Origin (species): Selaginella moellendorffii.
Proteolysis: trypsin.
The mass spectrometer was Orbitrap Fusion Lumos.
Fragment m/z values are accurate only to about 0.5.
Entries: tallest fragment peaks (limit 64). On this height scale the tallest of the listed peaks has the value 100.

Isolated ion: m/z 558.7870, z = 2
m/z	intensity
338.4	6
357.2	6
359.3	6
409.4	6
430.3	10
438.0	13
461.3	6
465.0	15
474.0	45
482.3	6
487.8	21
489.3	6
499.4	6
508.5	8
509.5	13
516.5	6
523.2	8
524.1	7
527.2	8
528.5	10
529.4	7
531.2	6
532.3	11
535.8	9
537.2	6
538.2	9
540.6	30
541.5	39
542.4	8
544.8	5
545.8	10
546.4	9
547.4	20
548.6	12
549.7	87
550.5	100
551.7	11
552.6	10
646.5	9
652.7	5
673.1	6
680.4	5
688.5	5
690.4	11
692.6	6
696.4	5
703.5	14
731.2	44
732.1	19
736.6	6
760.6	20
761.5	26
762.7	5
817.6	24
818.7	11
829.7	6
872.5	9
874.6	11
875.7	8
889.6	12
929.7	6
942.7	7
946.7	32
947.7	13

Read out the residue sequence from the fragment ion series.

Precursor at m/z 558.7870 and 2+, hence neutral mass 1115.559 Da.

y series, read from the C-terminus, beginning at water plus a proton (19.018):
y? 359.3: +340.3 = a gap, left open
y? 430.3: +71.0 = A
y? 646.5: +216.2 = possibly C + L/I, or D + T, or E + S
y? 703.5: +57.0 = G
y? 817.6: +114.1 = N
y? 946.7: +129.1 = E
Last y -> MH+ (whole peptide): 169.9 = possibly A + V, or G + L/I

b ions read from the N-terminal end; the starting point is a proton (1.007):
b? 829.7: +828.7 = a gap, left open
b? 942.7: +113.0 = L/I
Subtract the last b ion from the whole peptide (MH+, less water): 155.9 = R

The complement of y 359.3 lies 71.4 from b 829.7: A

The steps fix {169.9}ENG{216.2}AALR, where a mass stands for residues that they leave open. I and L are not distinguished.

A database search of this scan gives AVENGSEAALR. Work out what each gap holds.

169.9 Da is AV, whose residues add up to 170.106.
216.2 Da is SE, whose residues add up to 216.075.
The peptide's calculated mass is 1115.557 Da.

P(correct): 0.99
Peaks accounted for: y3 = 359.3; y4 = 430.3; y6 = 646.5; y7 = 703.5; y8 = 817.6; y8^2+ = 409.4; y9 = 946.7; y9^2+ = 474.0; b9 = 829.7; b10 = 942.7; y9-NH3 = 929.7; precursor-H2O^2+ = 549.7; y8 isotope = 818.7; y9 isotope = 947.7